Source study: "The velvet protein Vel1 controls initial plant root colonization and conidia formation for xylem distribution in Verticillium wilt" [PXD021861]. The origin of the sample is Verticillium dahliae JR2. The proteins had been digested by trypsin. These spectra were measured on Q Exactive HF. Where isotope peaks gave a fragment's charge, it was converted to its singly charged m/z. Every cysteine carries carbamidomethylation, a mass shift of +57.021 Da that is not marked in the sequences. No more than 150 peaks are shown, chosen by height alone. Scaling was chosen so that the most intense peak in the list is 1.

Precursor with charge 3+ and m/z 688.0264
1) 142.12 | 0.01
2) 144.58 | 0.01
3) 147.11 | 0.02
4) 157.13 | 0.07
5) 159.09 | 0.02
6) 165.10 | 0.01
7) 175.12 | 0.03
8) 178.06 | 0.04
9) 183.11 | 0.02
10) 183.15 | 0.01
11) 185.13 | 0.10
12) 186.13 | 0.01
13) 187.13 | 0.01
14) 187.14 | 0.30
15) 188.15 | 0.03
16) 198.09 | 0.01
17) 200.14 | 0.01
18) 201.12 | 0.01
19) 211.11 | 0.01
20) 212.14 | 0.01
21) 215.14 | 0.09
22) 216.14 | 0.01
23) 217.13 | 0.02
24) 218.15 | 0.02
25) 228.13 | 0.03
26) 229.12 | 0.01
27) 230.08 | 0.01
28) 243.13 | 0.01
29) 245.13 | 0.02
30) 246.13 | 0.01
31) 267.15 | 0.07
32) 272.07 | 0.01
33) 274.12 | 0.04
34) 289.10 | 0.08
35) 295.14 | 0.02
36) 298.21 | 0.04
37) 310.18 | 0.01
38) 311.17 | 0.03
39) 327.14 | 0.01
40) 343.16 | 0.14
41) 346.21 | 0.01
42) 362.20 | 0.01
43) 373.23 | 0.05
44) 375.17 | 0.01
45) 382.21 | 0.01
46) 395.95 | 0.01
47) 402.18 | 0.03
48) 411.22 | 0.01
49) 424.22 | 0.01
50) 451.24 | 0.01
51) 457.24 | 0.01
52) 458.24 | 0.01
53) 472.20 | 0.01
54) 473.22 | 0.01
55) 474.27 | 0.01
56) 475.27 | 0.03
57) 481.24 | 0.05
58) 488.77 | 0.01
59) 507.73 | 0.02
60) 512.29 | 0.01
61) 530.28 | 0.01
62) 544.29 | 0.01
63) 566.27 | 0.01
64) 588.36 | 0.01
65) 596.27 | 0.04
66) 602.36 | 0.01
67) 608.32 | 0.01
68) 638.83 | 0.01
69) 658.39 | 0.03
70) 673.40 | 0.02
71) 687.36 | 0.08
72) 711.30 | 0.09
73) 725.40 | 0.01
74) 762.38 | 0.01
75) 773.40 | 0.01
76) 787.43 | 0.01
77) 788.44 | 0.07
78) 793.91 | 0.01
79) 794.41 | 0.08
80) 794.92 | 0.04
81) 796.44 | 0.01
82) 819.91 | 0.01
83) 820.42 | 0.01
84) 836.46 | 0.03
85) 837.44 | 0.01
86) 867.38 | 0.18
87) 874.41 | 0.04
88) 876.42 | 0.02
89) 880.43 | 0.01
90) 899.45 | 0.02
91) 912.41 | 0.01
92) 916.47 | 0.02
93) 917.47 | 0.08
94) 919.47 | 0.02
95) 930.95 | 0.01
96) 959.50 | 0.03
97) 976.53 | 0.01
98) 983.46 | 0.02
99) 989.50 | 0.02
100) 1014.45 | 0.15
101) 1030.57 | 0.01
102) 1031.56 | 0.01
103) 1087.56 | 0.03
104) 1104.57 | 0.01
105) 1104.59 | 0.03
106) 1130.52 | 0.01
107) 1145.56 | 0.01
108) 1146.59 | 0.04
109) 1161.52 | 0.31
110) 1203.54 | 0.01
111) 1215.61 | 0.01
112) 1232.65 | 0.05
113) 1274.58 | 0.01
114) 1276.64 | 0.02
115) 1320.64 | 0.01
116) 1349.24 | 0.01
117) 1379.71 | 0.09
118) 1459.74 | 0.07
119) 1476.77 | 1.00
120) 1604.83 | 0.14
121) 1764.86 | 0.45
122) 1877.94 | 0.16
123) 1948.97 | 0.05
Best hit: LAICQPFQQYANVRPTR - very strong
Formula: C91H144N28O25S | Theoretical neutral mass: 2061.0578 Da | Matched intensity: 51% | Protein match: D-malate dehydrogenase (decarboxylating) (BJF96_g6587, A0A2J8BZI8) | Residues: 100-116 | Organism: Verticillium dahliae
Peak assignments:
y1 175.12
y3 373.23
y8 976.53
y8²⁺ 488.77
y9 1104.59
y10 1232.65
y11 1379.71
y12 1476.77
y13 1604.83
y14 1764.86
y15 1877.94
y16 1948.97
b2 185.13
b3 298.21
b4 458.24
b11 1320.64
y4-NH3 512.29
y6-NH3 725.40
y7-NH3 796.44
y8-NH3 959.50
y9-NH3 1087.56
y9-NH3²⁺ 544.29
y10-NH3 1215.61
y10-NH3²⁺ 608.32
y12-NH3 1459.74
y13-H2O²⁺ 793.91
y13-NH3²⁺ 794.41
y14-NH3²⁺ 874.41
y15-NH3²⁺ 930.95
a2 157.13
internal PF-CO 217.13
internal PF 245.13
internal IC-CO 246.13
internal IC 274.12
internal CQ 289.10
internal ICQ 402.18
internal AICQ 473.22
b2 13C 186.13